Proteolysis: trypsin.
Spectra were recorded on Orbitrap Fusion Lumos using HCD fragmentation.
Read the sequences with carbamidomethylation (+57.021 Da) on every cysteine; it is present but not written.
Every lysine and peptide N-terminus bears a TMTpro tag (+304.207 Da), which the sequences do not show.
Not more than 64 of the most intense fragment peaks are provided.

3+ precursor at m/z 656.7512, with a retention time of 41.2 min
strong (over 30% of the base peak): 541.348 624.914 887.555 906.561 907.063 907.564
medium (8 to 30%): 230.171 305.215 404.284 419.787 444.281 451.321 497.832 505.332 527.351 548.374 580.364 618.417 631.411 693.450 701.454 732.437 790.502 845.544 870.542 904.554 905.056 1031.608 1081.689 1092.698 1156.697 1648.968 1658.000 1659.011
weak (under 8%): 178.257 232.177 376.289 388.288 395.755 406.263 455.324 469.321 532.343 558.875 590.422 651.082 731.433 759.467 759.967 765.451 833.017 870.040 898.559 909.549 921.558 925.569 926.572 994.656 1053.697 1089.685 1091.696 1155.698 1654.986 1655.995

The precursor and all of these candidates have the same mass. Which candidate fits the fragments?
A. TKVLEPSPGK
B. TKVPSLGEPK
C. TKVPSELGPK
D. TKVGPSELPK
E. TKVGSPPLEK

Selected: E, TKVGSPPLEK.

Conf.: 99%
Explained peaks: 305.215 is cleaved tag | 395.755 is y4²⁺ | 406.263 is b1 | 419.787 is b2²⁺ | 444.281 is y5²⁺ | 451.321 is y1 | 469.321 is b3²⁺ | 497.832 is b4²⁺ | 532.343 is b5-H2O²⁺ | 541.348 is b5²⁺ | 580.364 is y2 | 651.082 is prec-NH3³⁺ | 693.450 is y3 | 759.467 is b9²⁺ | 759.967 is b9²⁺ 13C | 790.502 is y4 | 887.555 is y5 | 994.656 is b4 | 1031.608 is y7 | 1053.697 is a5 | 1081.689 is b5